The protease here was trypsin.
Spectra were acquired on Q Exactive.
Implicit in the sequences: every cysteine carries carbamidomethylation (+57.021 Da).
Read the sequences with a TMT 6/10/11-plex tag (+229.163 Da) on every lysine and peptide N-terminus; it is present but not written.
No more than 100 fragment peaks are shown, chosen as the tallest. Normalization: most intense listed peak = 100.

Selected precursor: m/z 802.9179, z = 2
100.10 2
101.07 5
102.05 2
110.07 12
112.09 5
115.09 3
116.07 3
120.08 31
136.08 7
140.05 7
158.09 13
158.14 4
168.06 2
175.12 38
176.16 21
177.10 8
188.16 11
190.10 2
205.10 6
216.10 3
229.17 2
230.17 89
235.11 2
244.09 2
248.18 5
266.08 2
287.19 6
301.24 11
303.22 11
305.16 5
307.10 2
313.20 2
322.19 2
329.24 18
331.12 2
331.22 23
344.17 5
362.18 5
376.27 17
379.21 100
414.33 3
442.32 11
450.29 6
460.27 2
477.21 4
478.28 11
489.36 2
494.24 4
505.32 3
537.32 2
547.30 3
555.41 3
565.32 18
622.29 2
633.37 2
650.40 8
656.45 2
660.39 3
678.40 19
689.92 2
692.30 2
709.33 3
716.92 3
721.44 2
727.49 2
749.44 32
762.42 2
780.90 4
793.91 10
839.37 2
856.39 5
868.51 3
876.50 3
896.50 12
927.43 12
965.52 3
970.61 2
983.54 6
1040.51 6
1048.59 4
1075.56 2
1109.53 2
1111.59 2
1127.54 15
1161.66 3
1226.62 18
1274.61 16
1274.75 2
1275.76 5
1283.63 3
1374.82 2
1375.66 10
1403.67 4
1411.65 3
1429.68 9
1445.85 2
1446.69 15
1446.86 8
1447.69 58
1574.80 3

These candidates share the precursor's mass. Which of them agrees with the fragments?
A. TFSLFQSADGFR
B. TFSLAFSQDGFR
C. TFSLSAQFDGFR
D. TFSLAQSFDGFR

The peptide is TFSLAFSQDGFR (B). Matching the b and y ions to the spectrum gives 15 for A, 21 for B, 15 for C and 17 for D.

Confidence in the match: 0.99
Annotated peaks:
mz,ion
101.07,imm. Q
112.09,imm. R-NH3
120.08,imm. F
158.09,y1-NH3
175.12,y1
177.10,int(GF-CO)
205.10,int(GF)
216.10,int(SQ)
230.17,intact tag
235.11,int(FS)
244.09,int(QD)
303.22,a1
305.16,y2-NH3
322.19,y2
331.12,int(SQD)
331.22,b1
362.18,y3-NH3
379.21,y3
450.29,a2
460.27,b2-H2O
477.21,y4-NH3
478.28,b2
494.24,y4
537.32,a3
547.30,b3-H2O
565.32,b3
622.29,y5
650.40,a4
660.39,b4-H2O
678.40,b4
692.30,y6-NH3
709.33,y6
721.44,a5
749.44,b5
793.91,precursor-H2O++
839.37,y7-NH3
856.39,y7
868.51,a6
896.50,b6
927.43,y8
965.52,b7-H2O
983.54,b7
1040.51,y9
1109.53,y10-H2O
1111.59,b8
1127.54,y10
1226.62,b9
1274.61,y11
1283.63,b10